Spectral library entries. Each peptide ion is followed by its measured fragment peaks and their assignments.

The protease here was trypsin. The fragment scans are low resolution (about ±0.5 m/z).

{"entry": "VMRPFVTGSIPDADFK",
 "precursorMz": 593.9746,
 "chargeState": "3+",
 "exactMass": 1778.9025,
 "msms": [[294.31, 376, "y2"], [346.78, 789], [399.24, 414], [416.38, 361], [445.04, 421], [479.28, 1102, "b9-H2O++"], [480.09, 671], [488.43, 1606, "b9++"], [513.44, 3784], [514.21, 460], [519.52, 261], [522.04, 1165], [526.00, 422, "y10++"], [527.03, 920], [530.81, 1084], [531.43, 480], [533.59, 382], [536.01, 8252, "b10-H2O++"], [544.96, 4434, "b10++"], [545.98, 283], [551.34, 2812], [555.68, 508], [558.27, 280], [561.63, 449], [563.01, 366], [564.33, 329], [566.57, 312], [567.74, 663], [604.56, 249], [631.42, 414, "b5"], [635.86, 251], [640.74, 302], [641.78, 249], [663.58, 259], [668.30, 302], [674.86, 439], [681.87, 317], [686.33, 395], [690.84, 291], [692.43, 10000, "y6"], [693.46, 2163, "y6 13C"], [696.72, 275], [705.04, 292], [719.86, 503], [720.73, 1666], [721.70, 258], [727.69, 316], [729.67, 277], [730.54, 589, "b6"], [731.51, 470], [734.67, 346], [747.68, 320], [762.39, 291], [768.90, 271], [769.69, 611], [778.20, 313], [791.70, 503], [798.00, 286], [805.56, 316, "y7"], [826.51, 284], [957.61, 1119, "b9-H2O"], [958.61, 335], [975.70, 547, "b9"], [1088.69, 501, "b10"]]}
Chance of being right: 99%

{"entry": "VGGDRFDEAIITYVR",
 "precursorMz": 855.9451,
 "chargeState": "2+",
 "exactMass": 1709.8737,
 "msms": [[419.28, 578, "y3-H2O"], [420.29, 775, "y3-NH3"], [437.25, 569, "y3"], [485.25, 918, "b5"], [517.06, 756], [538.35, 1799, "y4"], [651.45, 1815, "y5"], [652.47, 611, "y5 13C"], [675.43, 795], [683.28, 1086], [684.06, 881], [692.15, 9941, "y11++"], [693.07, 900], [730.54, 847], [747.42, 9199, "b7"], [748.44, 2925, "b7 13C"], [749.52, 569], [764.60, 1582, "y6"], [765.54, 782, "y6 13C"], [777.73, 1108], [791.60, 722], [792.77, 609], [794.65, 725], [798.69, 748], [803.75, 583], [816.59, 1171], [817.65, 873], [820.67, 888], [824.80, 1170], [825.73, 1192], [829.69, 775], [876.48, 1357, "b8"], [877.53, 945, "b8 13C"], [929.83, 648], [946.70, 1318, "y8-H2O"], [947.53, 2279, "b9"], [948.63, 759, "b9 13C"], [964.65, 10000, "y8"], [965.66, 3643, "y8 13C"], [996.27, 657], [1013.75, 564], [1031.72, 659], [1032.59, 633], [1033.60, 736], [1043.59, 630, "b10-NH3"], [1060.60, 2903, "b10"], [1061.65, 1539], [1062.76, 685], [1079.68, 2139, "y9"], [1080.73, 1214, "y9 13C"], [1141.64, 1210], [1173.64, 1421, "b11"], [1174.68, 961, "b11 13C"], [1226.73, 2856, "y10"], [1227.76, 1569, "y10 13C"], [1256.74, 789, "b12-H2O"], [1257.75, 673], [1274.75, 792, "b12"], [1437.82, 830, "b13"], [1438.92, 640, "b13 13C"], [1508.95, 854], [1509.91, 680], [1536.92, 1136, "b14"], [1537.94, 988, "b14 13C"]]}
Chance of being right: 99%

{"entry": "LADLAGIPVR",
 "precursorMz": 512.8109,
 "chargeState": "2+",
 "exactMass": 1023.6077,
 "msms": [[300.17, 743, "b3"], [326.20, 414], [368.23, 832], [371.28, 1378, "y3"], [376.26, 1104], [395.11, 537], [397.81, 807], [413.26, 1359, "b4"], [420.42, 482], [427.62, 573], [428.33, 6182], [443.42, 405], [444.27, 499], [451.36, 522], [452.44, 540], [454.26, 10000], [455.19, 565], [456.21, 606], [465.25, 452], [466.36, 500], [467.29, 430], [468.41, 507], [472.33, 646], [476.39, 475], [477.47, 509], [480.53, 579], [481.39, 652], [482.33, 916], [483.42, 445], [484.29, 3103, "b5 or y4"], [485.34, 1229], [486.38, 753], [526.27, 1442], [535.35, 2177], [536.32, 688], [539.90, 699], [541.40, 3892, "y5"], [548.39, 948], [549.42, 549], [554.80, 421], [569.33, 423], [578.34, 434], [595.66, 591], [596.56, 1038], [597.41, 3516], [603.34, 457], [605.31, 7305], [612.28, 1214, "y6"], [618.48, 485], [628.97, 856], [642.19, 523], [648.40, 1550], [649.46, 450], [651.43, 540], [654.52, 1533, "b7"], [659.67, 1189], [686.65, 1136], [725.51, 812, "y7"], [747.46, 912], [763.51, 668], [764.56, 414], [795.54, 1110], [796.54, 430], [840.55, 1418, "y8"]]}
Chance of being right: 99%

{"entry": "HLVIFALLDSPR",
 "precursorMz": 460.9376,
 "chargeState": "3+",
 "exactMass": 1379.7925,
 "msms": [[199.17, 140], [201.10, 151], [227.12, 198], [229.16, 251], [272.25, 361, "y2"], [285.28, 796], [294.18, 1157, "y5++"], [305.48, 155], [315.24, 142], [332.25, 153], [341.37, 2649, "b6++"], [342.27, 333], [346.27, 179], [348.17, 141], [350.75, 1442, "y6++"], [359.24, 2017, "y3"], [360.23, 215, "y3 13C"], [362.25, 238], [369.15, 227], [370.01, 123], [371.15, 177], [376.25, 127], [382.61, 250], [383.93, 159], [386.51, 220, "y7++"], [387.23, 187], [389.10, 240], [397.86, 6772, "b7++"], [398.94, 198], [401.21, 288], [408.31, 150], [414.34, 208], [415.19, 234], [416.14, 286], [417.23, 132], [418.28, 351], [422.59, 130], [425.14, 568], [426.34, 234], [427.34, 170], [432.06, 692], [433.23, 380], [434.51, 202], [474.27, 10000, "y4"], [475.27, 997, "y4 13C"], [512.01, 253, "b9++"], [521.51, 161], [537.58, 308], [555.54, 469, "b10++"], [560.73, 166], [568.75, 151], [569.38, 1068, "y5-H2O"], [576.93, 164], [587.37, 3765, "y5"], [588.41, 524, "y5 13C"], [610.50, 952, "b5"], [611.44, 220, "b5 13C"], [681.45, 5635, "b6"], [682.46, 1538, "b6 13C"], [687.66, 167], [700.51, 482, "y6"], [771.57, 138], [794.52, 6328, "b7"], [795.51, 1648, "b7 13C"]]}
Chance of being right: 99%

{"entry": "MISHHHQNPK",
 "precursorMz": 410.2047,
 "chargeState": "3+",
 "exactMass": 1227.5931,
 "msms": [[172.08, 378], [217.12, 1532, "a2"], [218.03, 132], [225.06, 341], [226.14, 184], [244.15, 218], [245.19, 253, "b2"], [312.19, 433, "y5++"], [337.95, 109], [344.22, 238], [358.35, 226, "y3"], [362.16, 213], [364.09, 105], [366.66, 213], [372.27, 161], [374.27, 177], [375.20, 209], [376.42, 145], [379.67, 106], [380.69, 490, "y6++"], [381.30, 225], [382.68, 370], [385.40, 233], [425.61, 148], [447.58, 101], [449.42, 789, "y7++"], [452.29, 128], [459.50, 121], [460.75, 167], [466.41, 332], [469.42, 150], [475.17, 285], [475.92, 158], [479.63, 102], [483.91, 675], [484.82, 293], [486.36, 271, "y4"], [492.89, 10000, "y8++"], [493.83, 220], [498.84, 188], [499.98, 102], [503.66, 113], [510.85, 106], [522.14, 206], [532.20, 155], [540.46, 828, "y9-H2O++"], [549.51, 5449, "y9++"], [550.47, 135], [551.34, 234], [554.40, 291], [577.18, 118], [606.35, 106], [623.44, 547, "y5"], [624.33, 106, "y5 13C"], [741.48, 150], [760.53, 518, "y6"], [761.52, 120, "y6 13C"]]}
Chance of being right: 99%